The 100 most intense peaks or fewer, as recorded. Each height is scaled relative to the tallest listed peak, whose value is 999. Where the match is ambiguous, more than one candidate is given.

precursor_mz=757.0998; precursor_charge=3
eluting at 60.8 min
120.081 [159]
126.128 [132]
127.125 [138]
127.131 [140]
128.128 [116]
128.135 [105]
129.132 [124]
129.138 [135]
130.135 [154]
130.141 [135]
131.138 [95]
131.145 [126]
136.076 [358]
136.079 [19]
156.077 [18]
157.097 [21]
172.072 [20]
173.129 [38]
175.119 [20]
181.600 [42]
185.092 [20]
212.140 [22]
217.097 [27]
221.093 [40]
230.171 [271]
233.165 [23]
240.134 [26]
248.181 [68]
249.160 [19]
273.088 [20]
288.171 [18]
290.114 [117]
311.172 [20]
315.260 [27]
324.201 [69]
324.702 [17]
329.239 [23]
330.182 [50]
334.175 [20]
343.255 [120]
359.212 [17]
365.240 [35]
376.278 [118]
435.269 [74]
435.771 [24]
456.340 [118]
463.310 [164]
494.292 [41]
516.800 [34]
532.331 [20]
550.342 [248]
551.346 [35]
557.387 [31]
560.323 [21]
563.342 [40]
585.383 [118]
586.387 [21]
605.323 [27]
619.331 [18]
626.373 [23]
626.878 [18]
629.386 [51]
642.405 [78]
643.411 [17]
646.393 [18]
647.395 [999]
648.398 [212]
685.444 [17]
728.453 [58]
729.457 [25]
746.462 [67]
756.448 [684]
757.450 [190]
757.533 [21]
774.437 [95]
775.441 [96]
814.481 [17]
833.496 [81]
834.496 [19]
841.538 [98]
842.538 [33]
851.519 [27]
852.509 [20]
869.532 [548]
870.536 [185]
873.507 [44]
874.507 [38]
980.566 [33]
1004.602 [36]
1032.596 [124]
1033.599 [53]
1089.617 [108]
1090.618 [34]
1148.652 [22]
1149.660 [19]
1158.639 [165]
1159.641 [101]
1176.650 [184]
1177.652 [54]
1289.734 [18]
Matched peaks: y1 +K[TMT6plex] (376.278), y2 +S (463.310), y3 +S (550.342), y4 +P (647.395), y4 2+ (324.201), y5 +V (746.462), y6 +S (833.496), y7 +F (980.566), y15 3+ (605.323), b1 +[TMT6plex]-L (343.255), b2 +L (456.340), b3 +E (585.383), b4 +G (642.405), b6 +NL (869.532), b7 +Y (1032.596), b8 +G (1089.617), b9 +S (1176.650), b10 +L (1289.734), y3-H2O (532.331), y4-H2O (629.386), y5-H2O (728.453), b6-H2O (851.519), b6-NH3 (852.509), b9-H2O (1158.639), a1 (315.260), a3 (557.387), a6 (841.538), a7 (1004.602), a9 (1148.652), int(PS-CO) (157.097), int(GN) (172.072), int(PS) (185.092), int(YG) (221.093), int(LYG) (334.175), immonium F (120.081), immonium Y (136.076), whole tag (230.171), tag reporter (126.128), tag reporter (127.125), tag reporter (127.131), tag reporter (128.128), tag reporter (128.135), tag reporter (129.132), tag reporter (129.138), tag reporter (130.135), tag reporter (130.141), tag reporter (131.138), tag reporter (131.145), y4 2+ isotope (324.702), y3 isotope (551.346), b3 isotope (586.387), b4 isotope (643.411), y4 isotope (648.398), y5-H2O isotope (729.457), y6 isotope (834.496), a6 isotope (842.538), b6 isotope (870.536), b7 isotope (1033.599), b8 isotope (1090.618), a9 isotope (1149.660), b9-H2O isotope (1159.641), b9 isotope (1177.652)
Best candidate: [TMT6plex]-LLEGNLYGSLFSVPSSK[TMT6plex] (confidence 0.99)
Mods: a TMT 6/10/11-plex tag on the N-terminus and a TMT 6/10/11-plex tag on K17
Mass error: +0.2 ppm
Matched intensity: 76%
Bonds covered: 15 of 16
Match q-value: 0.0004
Protein: Glutamate receptor ionotropic, NMDA 2A (Grin2a, Q00959)
Protein's organism: Rattus norvegicus
Residues whose order the peaks leave open: N5-L6

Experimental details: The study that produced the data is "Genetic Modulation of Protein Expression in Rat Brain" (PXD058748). This one is from Rattus norvegicus. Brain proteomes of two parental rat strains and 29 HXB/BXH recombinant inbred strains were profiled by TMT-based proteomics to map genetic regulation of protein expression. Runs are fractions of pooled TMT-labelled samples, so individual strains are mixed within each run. Proteins were proteolysed with trypsin. Data were collected with HCD fragmentation on Orbitrap Fusion.